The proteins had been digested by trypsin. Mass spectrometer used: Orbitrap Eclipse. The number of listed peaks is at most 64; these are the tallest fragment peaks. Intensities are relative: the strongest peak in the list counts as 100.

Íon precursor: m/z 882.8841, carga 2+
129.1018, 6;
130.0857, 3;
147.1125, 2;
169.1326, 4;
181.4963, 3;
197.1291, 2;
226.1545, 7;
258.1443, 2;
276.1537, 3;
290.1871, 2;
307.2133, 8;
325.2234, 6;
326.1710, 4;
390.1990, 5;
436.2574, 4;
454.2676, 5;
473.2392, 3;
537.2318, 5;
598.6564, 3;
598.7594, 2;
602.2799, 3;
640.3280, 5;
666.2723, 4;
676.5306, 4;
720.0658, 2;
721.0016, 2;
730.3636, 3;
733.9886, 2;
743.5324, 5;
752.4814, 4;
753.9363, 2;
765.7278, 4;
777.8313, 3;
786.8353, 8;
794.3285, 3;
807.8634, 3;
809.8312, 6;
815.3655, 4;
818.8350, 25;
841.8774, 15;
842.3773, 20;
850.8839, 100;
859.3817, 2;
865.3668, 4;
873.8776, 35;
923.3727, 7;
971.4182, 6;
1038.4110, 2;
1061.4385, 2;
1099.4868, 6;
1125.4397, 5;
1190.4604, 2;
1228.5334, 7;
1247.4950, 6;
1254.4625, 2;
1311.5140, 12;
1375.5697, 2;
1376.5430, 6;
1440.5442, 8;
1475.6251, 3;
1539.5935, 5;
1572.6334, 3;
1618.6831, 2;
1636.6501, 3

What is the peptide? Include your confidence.
- KPVEGESDEQEM(+15.99)NEK | 99%

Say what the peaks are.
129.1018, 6 y1-H2O;
130.0857, 3 y1-NH3;
147.1125, 2 y1;
169.1326, 4 int. PV-CO;
181.4963, 3 unknown;
197.1291, 2 int. PV;
226.1545, 7 b2;
258.1443, 2 y2-H2O;
276.1537, 3 y2;
290.1871, 2 unknown;
307.2133, 8 b3-H2O;
325.2234, 6 b3;
326.1710, 4 int. PVE;
390.1990, 5 y3;
436.2574, 4 b4-H2O;
454.2676, 5 b4;
473.2392, 3 unknown;
537.2318, 5 y4;
598.6564, 3 unknown;
598.7594, 2 unknown;
602.2799, 3 y5-CH4SO;
640.3280, 5 b6;
666.2723, 4 y5;
676.5306, 4 unknown;
720.0658, 2 unknown;
721.0016, 2 unknown;
730.3636, 3 unknown;
733.9886, 2 unknown;
743.5324, 5 unknown;
752.4814, 4 unknown;
753.9363, 2 unknown;
765.7278, 4 unknown;
777.8313, 3 unknown;
786.8353, 8 y14-CH4SO^2;
794.3285, 3 y6;
807.8634, 3 unknown;
809.8312, 6 b14^2;
815.3655, 4 unknown;
818.8350, 25 y14^2;
841.8774, 15 unknown;
842.3773, 20 b8;
850.8839, 100 precursor-CH4SO^2;
859.3817, 2 y7-CH4SO;
865.3668, 4 unknown;
873.8776, 35 precursor-H2O^2;
923.3727, 7 y7;
971.4182, 6 b9;
1038.4110, 2 y8;
1061.4385, 2 y9-CH4SO;
1099.4868, 6 b10;
1125.4397, 5 y9;
1190.4604, 2 unknown;
1228.5334, 7 b11;
1247.4950, 6 y11-CH4SO;
1254.4625, 2 y10;
1311.5140, 12 y11;
1375.5697, 2 b12;
1376.5430, 6 y12-CH4SO;
1440.5442, 8 y12;
1475.6251, 3 unknown;
1539.5935, 5 y13;
1572.6334, 3 unknown;
1618.6831, 2 b14;
1636.6501, 3 y14

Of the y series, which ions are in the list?
y1, y2, y3, y4, y5, y6, y7, y8, y9, y10, y11, y12, y13 and y14.

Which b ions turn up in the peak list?
b2, b3, b4, b6, b8, b9, b10, b11, b12 and b14.

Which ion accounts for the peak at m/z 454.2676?
m/z 454.2676: b4, the first 4 residues (KPVE), charge 1+.